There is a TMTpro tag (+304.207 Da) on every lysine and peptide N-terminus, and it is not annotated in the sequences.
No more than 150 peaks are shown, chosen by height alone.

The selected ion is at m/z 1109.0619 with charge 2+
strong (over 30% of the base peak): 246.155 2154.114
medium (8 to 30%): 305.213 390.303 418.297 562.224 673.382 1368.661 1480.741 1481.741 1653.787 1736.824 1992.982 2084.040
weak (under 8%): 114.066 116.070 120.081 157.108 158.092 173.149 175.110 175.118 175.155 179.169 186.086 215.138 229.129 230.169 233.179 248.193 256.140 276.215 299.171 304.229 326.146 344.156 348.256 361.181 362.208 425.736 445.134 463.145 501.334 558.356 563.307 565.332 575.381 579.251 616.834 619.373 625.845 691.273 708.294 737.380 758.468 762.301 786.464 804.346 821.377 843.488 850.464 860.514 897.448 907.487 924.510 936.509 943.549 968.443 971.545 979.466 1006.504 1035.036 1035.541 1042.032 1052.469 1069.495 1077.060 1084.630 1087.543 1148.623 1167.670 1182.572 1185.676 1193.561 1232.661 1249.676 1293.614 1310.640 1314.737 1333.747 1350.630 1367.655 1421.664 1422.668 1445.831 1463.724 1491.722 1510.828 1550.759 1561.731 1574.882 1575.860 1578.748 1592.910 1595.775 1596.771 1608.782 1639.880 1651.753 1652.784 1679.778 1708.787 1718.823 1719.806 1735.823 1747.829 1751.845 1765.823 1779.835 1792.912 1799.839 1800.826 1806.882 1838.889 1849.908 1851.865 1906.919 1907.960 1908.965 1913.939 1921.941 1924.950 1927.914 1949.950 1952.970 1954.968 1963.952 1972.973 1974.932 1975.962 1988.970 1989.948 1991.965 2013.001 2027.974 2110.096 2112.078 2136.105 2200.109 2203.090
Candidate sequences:
- LM[Oxidation]GDLGQLTFLEW[Dioxidation]DAR (90%)
Formula: C92[13C]7H154N22[15N]2O31S
Intensity explained: 46%
Cleavages seen: 15 of 15
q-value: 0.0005
Source protein: NADH dehydrogenase [ubiquinone] 1 alpha subcomplex subunit 9, mitochondrial (Ndufa9, Q9DC69)
Residues whose order the peaks leave open: none
Peak identities:
y2	246.155
b1	418.297
b4-CH4SO	673.382
a1	390.303
y4-NH3	562.224
y12	1480.741
cleaved tag	305.213
y1	175.118
b4	737.380
prec-CH4SO 2+	1077.060
y4	579.251
b7-CH4SO	971.545
y11	1367.655
b2-CH4SO	501.334
y8	1069.495
y7	968.443
y9	1182.572
b5-CH4SO	786.464
b7	1035.541
y5	708.294
y14	1652.784
y6	821.377
y15-CH4SO	1735.823
b2	565.332
b8-CH4SO	1084.630
b5	850.464
b6-CH4SO	843.488
y2-NH3	229.129
y1-NH3	158.092
y13-NH3	1578.748
y3	361.181
y8-NH3	1052.469
b8	1148.623
b6	907.487
y10	1310.640
b9-CH4SO	1185.676
b3-CH4SO	558.356
EW[Dioxidation]D-H2O internal	445.134
b14-CH4SO	1907.960
y5-NH3	691.273
b9	1249.676
y13	1595.775
immonium F	120.081
EW[Dioxidation]D internal	463.145
y12-NH3	1463.724
y3-NH3	344.156
b11-CH4SO	1445.831
LTF internal	362.208
y1-H2O	157.108
y10-NH3	1293.614
y6-NH3	804.346
LGQ internal	299.171
y11-NH3	1350.630

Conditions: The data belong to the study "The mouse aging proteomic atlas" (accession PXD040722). Taxonomy: Mus musculus. The sample: strain: C57BL/6J; genotype: wild type; mixed in run: ages 6, 15, 24 and 30 months. Enzyme: trypsin. Run on Orbitrap Fusion Lumos.